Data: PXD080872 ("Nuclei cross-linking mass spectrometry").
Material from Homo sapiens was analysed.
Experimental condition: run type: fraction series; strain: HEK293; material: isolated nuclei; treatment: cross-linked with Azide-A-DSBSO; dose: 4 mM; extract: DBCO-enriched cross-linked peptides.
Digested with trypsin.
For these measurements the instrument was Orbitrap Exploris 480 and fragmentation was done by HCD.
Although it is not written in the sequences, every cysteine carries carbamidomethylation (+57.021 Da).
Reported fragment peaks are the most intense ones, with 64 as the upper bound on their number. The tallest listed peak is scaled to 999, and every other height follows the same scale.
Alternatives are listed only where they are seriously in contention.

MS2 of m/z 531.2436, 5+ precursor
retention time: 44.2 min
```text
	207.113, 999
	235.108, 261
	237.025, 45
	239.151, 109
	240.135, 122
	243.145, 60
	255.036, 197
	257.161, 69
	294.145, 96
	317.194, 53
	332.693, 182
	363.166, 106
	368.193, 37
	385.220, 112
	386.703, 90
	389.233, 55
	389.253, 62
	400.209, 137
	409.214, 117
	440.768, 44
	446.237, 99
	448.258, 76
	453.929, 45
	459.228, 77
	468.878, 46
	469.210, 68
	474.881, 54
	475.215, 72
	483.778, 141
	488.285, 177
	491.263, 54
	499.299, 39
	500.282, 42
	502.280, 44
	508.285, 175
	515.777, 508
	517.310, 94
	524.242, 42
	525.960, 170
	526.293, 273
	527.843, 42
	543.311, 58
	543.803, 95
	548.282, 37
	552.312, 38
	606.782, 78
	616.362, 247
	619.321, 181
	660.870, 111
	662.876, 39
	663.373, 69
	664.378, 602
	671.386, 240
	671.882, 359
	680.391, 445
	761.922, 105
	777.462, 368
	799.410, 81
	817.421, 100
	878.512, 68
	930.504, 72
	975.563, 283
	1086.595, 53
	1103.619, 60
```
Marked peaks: no ion series assigned
Sequence: unidentified
Precursor neutral mass: 2651.182 Da